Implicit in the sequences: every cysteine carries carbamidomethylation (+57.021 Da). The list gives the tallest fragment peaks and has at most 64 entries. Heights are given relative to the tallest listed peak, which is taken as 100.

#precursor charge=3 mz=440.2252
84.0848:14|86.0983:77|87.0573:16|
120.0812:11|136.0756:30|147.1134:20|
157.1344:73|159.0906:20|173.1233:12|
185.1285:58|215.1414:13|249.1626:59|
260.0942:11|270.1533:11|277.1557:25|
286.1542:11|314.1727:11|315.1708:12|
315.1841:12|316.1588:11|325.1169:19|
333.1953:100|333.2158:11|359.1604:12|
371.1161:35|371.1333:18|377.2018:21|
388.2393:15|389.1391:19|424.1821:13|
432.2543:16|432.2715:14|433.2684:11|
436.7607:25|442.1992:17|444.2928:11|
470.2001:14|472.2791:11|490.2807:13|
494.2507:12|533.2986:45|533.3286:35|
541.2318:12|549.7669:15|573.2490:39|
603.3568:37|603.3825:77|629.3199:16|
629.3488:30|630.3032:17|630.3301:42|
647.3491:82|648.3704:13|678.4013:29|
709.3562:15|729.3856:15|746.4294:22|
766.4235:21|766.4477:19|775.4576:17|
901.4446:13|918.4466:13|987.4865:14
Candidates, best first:
  ALESGDVNTVWK: 0.99
Mods: none; Formula: C58H91N15O20; Precursor mass error: -2.1 ppm; Intensity explained: 47%; Bond coverage: 8 of 11; From protein: Ras GTPase-activating-like protein IQGAP1 (IQGAP1, P46940); Position in protein: 466-477; Species: Homo sapiens
Explained peaks: y2 at 333.20, y5 at 647.35, immonium L/I at 86.10, a2 at 157.13, b2 at 185.13, y4 at 533.30, y5-17 at 630.33, b6 at 573.25, y5-18 at 629.35, y6 at 746.43, y1 at 147.11, immonium W at 159.09, y3 at 432.25, y6-17 at 729.39, y9-18 at 987.49, y8-17 at 901.44, y2-18 at 315.18, y5-18(2+) at 315.17, y9-18(2+) at 494.25, int(VW) at 286.15, b3 at 314.17

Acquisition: Source organism: Homo sapiens. Protease used: trypsin. MS/MS acquired on TripleTOF 5600.